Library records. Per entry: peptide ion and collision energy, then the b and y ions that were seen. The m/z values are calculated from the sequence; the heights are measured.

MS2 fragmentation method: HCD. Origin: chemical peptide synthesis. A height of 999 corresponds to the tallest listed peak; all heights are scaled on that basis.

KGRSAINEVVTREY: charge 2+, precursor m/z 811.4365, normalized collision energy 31
342.2248, 500 <b3>;
656.3782, 999 <b12^2+>;
720.8995, 500 <b13^2+>;
766.4094, 500 <y6>

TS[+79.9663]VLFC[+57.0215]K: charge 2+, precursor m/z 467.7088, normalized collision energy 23
147.1128, 120 <y1>;
269.0533, 230 <b2>;
284.1516, 20 <y4^2+>;
307.1435, 220 <y2>;
333.6858, 40 <y5^2+>;
368.1217, 100 <b3>;
454.2119, 659 <y3>;
481.2058, 60 <b4>;
567.2960, 999 <y4>;
666.3643, 390 <y5>;
833.3627, 130 <y6>

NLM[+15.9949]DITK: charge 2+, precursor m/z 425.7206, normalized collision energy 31
147.1128, 310 <y1>;
228.1343, 270 <b2>;
248.1605, 460 <y2>;
312.1571, 70 <y5^2+>;
361.2445, 140 <y3>;
368.6991, 130 <y6^2+>;
375.1697, 30 <b3>;
476.2715, 390 <y4>;
623.3069, 999 <y5>;
736.3909, 310 <y6>

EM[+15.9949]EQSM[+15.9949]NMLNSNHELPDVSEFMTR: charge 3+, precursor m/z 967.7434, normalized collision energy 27
175.1190, 70 <y1>;
277.0853, 210 <b2>;
406.1279, 80 <b3>;
541.2527, 220 <y9^2+>;
554.2755, 70 <y4>;
621.2184, 50 <b5>;
730.8456, 120 <y12^2+>;
770.3502, 140 <y6>;
787.8670, 60 <y13^2+>;
831.3831, 170 <y14^2+>;
869.4186, 250 <y7>;
888.4045, 430 <y15^2+>;
944.9465, 440 <y16^2+>;
984.4455, 50 <y8>;
1010.4668, 260 <y17^2+>;
1067.4883, 340 <y18^2+>;
1081.4983, 999 <y9>;
1141.0060, 210 <y19^2+>;
1184.5220, 559 <y20^2+>;
1194.5823, 240 <y10>;
1248.5513, 200 <y21^2+>;
1313.0725, 230 <y22^2+>;
1323.6249, 100 <y11>;
1460.6838, 70 <y12>

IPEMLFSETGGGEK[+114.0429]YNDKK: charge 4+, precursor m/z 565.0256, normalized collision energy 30
147.1128, 150 <y1>;
211.1441, 70 <b2>;
275.2078, 270 <y2>;
334.1741, 20 <y5^2+>;
340.1867, 70 <b3>;
437.5493, 130 <y11^3+>;
455.2431, 60 <y6^2+>;
471.2272, 380 <b4>;
504.2776, 110 <y4>;
519.7643, 40 <y7^2+>;
548.2751, 230 <y8^2+>;
576.7858, 430 <y9^2+>;
584.3112, 370 <b5>;
596.2917, 80 <y15^3+>;
605.2966, 989 <y10^2+>;
655.8204, 999 <y11^2+>;
667.3409, 190 <y5>;
720.3417, 200 <y12^2+>;
731.3796, 230 <b6>;
763.8577, 290 <y13^2+>;
818.4117, 60 <b7>;
837.3919, 50 <y14^2+>;
909.4789, 50 <y6>;
947.4543, 80 <b8>

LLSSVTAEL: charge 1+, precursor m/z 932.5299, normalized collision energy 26
227.1754, 295 <b2>;
261.1445, 193 <y2>;
314.2074, 295 <b3>;
332.1816, 79 <y3>;
401.2395, 250 <b4>;
433.2293, 477 <y4>;
500.3079, 738 <b5>;
532.2977, 284 <y5>;
601.3555, 715 <b6>;
619.3297, 148 <y6>;
672.3926, 908 <b7>;
706.3618, 204 <y7>;
801.4352, 999 <b8>;
819.4458, 57 <y8>

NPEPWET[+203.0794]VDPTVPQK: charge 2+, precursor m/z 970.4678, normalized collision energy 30
212.1030, 380 <b2>;
341.1456, 470 <b3>;
372.2242, 999 <y3>;
669.3930, 549 <y6>;
784.4199, 60 <y7>;
883.4883, 40 <y8>;
1599.7900, 50 <y12>

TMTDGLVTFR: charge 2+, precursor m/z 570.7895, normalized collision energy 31
175.1190, 50 <y1>;
233.0954, 260 <b2>;
322.1874, 30 <y2>;
334.1431, 40 <b3>;
423.2350, 170 <y3>;
522.3035, 240 <y4>;
635.3875, 80 <y5>;
692.4090, 410 <y6>;
807.4359, 300 <y7>;
908.4836, 999 <y8>;
1039.5240, 20 <y9>